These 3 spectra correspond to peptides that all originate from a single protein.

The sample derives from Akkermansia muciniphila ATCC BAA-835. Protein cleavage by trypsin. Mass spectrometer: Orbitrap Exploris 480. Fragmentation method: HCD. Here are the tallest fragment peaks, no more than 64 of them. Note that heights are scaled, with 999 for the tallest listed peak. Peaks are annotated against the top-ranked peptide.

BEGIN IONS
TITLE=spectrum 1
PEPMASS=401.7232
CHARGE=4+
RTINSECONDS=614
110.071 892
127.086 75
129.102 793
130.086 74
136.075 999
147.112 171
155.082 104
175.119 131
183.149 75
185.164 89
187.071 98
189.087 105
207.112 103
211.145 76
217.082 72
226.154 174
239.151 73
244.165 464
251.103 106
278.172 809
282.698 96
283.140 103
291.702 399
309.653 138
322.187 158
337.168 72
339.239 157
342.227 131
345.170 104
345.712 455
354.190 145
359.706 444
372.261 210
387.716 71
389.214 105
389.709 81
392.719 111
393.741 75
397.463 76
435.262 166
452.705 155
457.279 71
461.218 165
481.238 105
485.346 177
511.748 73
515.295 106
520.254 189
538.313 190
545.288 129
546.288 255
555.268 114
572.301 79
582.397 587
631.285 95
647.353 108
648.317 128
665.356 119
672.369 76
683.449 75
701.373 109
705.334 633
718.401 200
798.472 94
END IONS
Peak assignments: 147.112 (y1), 244.165 (y2), 372.261 (y3), 485.346 (y4), 582.397 (y5), 291.702 (y5^2), 683.449 (y6), 342.227 (y6^2), 798.472 (y7), 435.262 (y8^2), 129.102 (b2^2), 457.279 (b4), 572.301 (b5), 461.218 (b8^2), 511.748 (b9^2), 130.086 (y1-17), 226.154 (y2-18), 555.268 (b5-17), 452.705 (b8-17^2), 397.463 (precursor-17^4), 339.239 (PLK internal), 136.075 (Imm-Y)
First choice: KKEADYADTPLKPK 99%

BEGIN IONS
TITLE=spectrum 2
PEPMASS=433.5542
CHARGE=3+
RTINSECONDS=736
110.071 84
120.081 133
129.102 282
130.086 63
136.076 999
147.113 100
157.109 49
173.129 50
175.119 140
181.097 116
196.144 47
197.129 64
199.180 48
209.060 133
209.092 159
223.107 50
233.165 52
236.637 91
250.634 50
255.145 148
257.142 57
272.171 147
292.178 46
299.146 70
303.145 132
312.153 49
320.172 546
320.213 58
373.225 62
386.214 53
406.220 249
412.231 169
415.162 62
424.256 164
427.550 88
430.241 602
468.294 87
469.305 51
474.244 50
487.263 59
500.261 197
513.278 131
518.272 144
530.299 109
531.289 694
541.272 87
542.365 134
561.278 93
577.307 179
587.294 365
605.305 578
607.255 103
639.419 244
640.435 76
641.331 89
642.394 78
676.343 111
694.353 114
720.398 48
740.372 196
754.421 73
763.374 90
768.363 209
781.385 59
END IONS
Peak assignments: 175.119 (y1), 272.171 (y2), 430.241 (y4), 531.289 (y5), 694.353 (y6), 781.385 (y7), 320.172 (b2), 518.272 (b4), 605.305 (b5), 768.363 (b6), 157.109 (y1-18), 255.145 (y2-17), 412.231 (y4-18), 513.278 (y5-18), 257.142 (y5-18^2), 676.343 (y6-18), 763.374 (y7-18), 303.145 (b2-17), 500.261 (b4-18), 250.634 (b4-18^2), 587.294 (b5-18), 292.178 (a2), 577.307 (a5), 740.372 (a6), 427.550 (precursor-18^3), 136.076 (Imm-Y)
First choice: RYPTSYTGTPR 99%

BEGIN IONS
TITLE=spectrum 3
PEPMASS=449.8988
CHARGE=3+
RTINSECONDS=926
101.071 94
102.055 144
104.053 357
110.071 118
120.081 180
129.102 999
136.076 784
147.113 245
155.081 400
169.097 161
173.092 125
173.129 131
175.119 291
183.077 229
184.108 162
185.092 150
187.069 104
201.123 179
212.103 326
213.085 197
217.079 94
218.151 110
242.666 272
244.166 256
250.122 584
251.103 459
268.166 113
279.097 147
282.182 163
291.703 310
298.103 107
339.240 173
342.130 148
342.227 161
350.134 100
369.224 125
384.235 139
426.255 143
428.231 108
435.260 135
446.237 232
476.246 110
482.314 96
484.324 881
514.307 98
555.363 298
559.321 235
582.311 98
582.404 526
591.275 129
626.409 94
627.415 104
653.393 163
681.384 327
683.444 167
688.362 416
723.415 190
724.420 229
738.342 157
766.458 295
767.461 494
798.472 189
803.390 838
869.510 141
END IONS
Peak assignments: 147.113 (y1), 244.166 (y2), 582.404 (y5), 291.703 (y5^2), 683.444 (y6), 342.227 (y6^2), 798.472 (y7), 869.510 (y8), 435.260 (y8^2), 129.102 (y1-18), 426.255 (y8-18^2), 183.077 (b2-18), 298.103 (b3-18), 102.055 (a1), 173.092 (a2), 339.240 (PLK internal), 350.134 (ADY internal), 136.076 (Imm-Y)
First choice: EADYADTPLKPK 99%

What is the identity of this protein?
HNH Cas9-type domain-containing protein (Amuc_2010, B2UP49).

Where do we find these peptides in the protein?
KKEADYADTPLKPK (450-463), EADYADTPLKPK (452-463), RYPTSYTGTPR (1091-1101).

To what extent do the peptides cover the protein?
Of the 1101 residues in the protein, the peptides cover 25, or 2%.